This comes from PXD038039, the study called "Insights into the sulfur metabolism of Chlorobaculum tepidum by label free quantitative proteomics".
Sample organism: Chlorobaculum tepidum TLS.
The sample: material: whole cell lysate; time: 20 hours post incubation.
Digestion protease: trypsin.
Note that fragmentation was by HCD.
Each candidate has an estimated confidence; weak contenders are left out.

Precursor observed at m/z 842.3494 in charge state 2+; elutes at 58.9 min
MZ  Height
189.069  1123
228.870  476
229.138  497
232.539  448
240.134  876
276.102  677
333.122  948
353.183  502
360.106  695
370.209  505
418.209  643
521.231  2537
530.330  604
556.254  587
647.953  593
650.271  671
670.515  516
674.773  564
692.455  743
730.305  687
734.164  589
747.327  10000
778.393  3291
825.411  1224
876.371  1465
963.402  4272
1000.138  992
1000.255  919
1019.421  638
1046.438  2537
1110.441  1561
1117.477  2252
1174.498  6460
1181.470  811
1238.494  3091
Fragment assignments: y(5) 521.231 | y(6) +E 650.271 | y(7) +P 747.327 | y(8) +E 876.371 | y(9) +S 963.402 | y(10) +M[Oxidation] 1110.441 | y(11) +A 1181.470 | y(12) +G 1238.494 | b(2) +GM 189.069 | b(4) +GS 333.122 | y(7)-NH3 730.305 | y(10)-CH4SO 1046.438 | y(11)-CH4SO 1117.477 | y(12)-CH4SO 1174.498 | b(7)-H2O 556.254 | MGS internal 276.102
Peptide matches:
  GMGSLGAM[Oxidation]SEPEGSSDR 0.99
Mods: oxidation on M8
Molecular formula: C64H106N20O29S2
Precursor mass error: -2.0 ppm
From protein: Inosine-5'-monophosphate dehydrogenase (guaB, Q8KCW4)
Species: Chlorobaculum tepidum
Residues whose order the peaks leave open: G1-M2, G3-S4, G13-R17